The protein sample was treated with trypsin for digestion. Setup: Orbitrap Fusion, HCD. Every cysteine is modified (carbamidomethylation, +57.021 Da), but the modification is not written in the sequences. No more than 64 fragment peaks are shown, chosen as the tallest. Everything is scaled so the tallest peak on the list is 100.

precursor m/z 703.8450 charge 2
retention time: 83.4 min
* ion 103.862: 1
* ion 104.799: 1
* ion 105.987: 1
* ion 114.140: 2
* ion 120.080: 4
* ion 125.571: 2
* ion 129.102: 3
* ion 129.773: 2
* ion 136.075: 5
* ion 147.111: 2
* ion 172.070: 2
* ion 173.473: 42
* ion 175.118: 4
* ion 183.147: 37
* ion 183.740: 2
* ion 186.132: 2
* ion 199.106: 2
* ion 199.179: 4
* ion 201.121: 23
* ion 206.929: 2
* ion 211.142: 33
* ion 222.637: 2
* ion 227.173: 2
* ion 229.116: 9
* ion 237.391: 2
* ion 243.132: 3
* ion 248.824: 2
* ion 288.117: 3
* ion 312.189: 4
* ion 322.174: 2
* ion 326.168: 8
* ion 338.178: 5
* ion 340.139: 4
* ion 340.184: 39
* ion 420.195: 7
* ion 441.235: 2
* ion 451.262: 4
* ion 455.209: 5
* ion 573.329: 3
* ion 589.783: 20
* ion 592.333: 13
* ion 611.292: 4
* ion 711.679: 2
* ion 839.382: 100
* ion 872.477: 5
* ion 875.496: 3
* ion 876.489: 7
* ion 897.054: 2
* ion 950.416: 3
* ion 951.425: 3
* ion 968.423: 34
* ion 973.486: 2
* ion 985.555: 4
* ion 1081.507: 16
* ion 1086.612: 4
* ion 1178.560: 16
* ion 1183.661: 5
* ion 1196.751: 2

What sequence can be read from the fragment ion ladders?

Precursor neutral mass is 1405.675 Da (m/z 703.8450, charge state 2+).

y series | from C-terminus | start H2O + H+ (19.018):
y1 175.118: +156.100 = R
y2 338.178: +163.060 = Y
y3 451.262: +113.084 = L/I
y4 611.292: +160.030 = C(+57.02)
y6 839.382: +228.090 = tentatively M + P, or N + N, order unknown
y7 968.423: +129.041 = E
y8 1081.507: +113.084 = L/I
y9 1178.560: +97.053 = P
Gap from the last y ion to MH+: 228.12 = tentatively D + L/I, or E + V, order unknown

b-ion series, N-terminus onward, starting at 1.007 (a proton):
b2 229.116: +228.109 = tentatively D + L/I, or E + V, or M + P, order unknown
b3 326.168: +97.052 = P

Partial sequence: (228.109 Da)PLE(228.090 Da)CLYR. Each L may be isoleucine.

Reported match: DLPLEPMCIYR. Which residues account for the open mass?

228.109: DL, 228.111 by calculation
228.090: PM, 228.093 by calculation
Its calculated mass is 1405.673 Da, and the precursor gives 1405.675.

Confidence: 99%
Matched peaks: 175.118 is y1 | 338.178 is y2 | 451.262 is y3 | 611.292 is y4 | 839.382 is y6 | 420.195 is y6^2 | 968.423 is y7 | 1081.507 is y8 | 1178.560 is y9 | 589.783 is y9^2 | 229.116 is b2 | 326.168 is b3 | 950.416 is y7-18 | 201.121 is a2 | 183.147 is internal LP-28 | 211.142 is internal LP | 243.132 is internal LE | 322.174 is internal PLE-18 | 340.184 is internal PLE | 136.075 is imm(Y) | 951.425 is y7-18 M+1